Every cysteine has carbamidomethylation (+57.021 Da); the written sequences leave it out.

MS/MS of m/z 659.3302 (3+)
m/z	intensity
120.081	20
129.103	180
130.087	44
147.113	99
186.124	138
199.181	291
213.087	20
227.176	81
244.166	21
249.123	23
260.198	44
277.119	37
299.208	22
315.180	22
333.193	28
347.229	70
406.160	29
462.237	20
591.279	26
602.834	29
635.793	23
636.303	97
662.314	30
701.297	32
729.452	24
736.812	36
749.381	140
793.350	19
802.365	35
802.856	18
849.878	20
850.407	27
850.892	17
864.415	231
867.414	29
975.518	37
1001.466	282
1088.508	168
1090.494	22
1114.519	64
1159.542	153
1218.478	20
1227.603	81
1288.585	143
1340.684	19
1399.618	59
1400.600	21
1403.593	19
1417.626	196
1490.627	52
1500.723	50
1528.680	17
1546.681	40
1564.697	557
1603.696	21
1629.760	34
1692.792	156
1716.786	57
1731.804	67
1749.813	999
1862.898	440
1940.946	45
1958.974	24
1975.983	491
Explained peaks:
1749.81  y15+
1564.70  y13+
1975.98  precursor+
1862.90  y16+
199.18  a2+
1001.47  y8+
864.42  y7+
1417.63  y12+
129.10  y1-H2O+
1088.51  y9+
1692.79  y14+
1159.54  y10+
1288.59  y11+
749.38  y6+
186.12  GK internal
147.11  y1+
636.30  y5+
227.18  b2+
1227.60  b11+
347.23  y3+
1731.80  y15-H2O+
1399.62  y12-H2O+
1716.79  b15+
1500.72  b13+
130.09  y1-NH3+
260.20  y2+
1546.68  y13-H2O+
975.52  b9+
277.12  FE internal
1629.76  b14+
406.16  FEE internal
333.19  GKF internal
635.79  y11-H2O++
249.12  FE-CO internal
299.21  LGK internal
1400.60  y12-NH3+
120.08  imm F
462.24  GKFE internal
1340.68  b12+
Proposed peptide: LLGKFEEASHDLCESLK, 99%
PTMs: only the fixed ones; Bond coverage: 16 of 16; Stretches of unproven order: none

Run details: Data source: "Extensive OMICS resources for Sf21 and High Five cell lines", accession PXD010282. Organisms in this study: Spodoptera frugiperda and Trichoplusia ni. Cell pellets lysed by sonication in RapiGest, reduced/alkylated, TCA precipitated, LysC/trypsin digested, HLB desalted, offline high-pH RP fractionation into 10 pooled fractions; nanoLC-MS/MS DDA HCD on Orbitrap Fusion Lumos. Sample conditions: strain: High Five; material: cells; extract: tryptic peptides, high pH reversed-phase prefractionated; method: MaxQuant Andromeda peak list, HCD FTMS. Enzymatic digestion was performed using trypsin. Note that fragments of known charge are reported as if singly charged.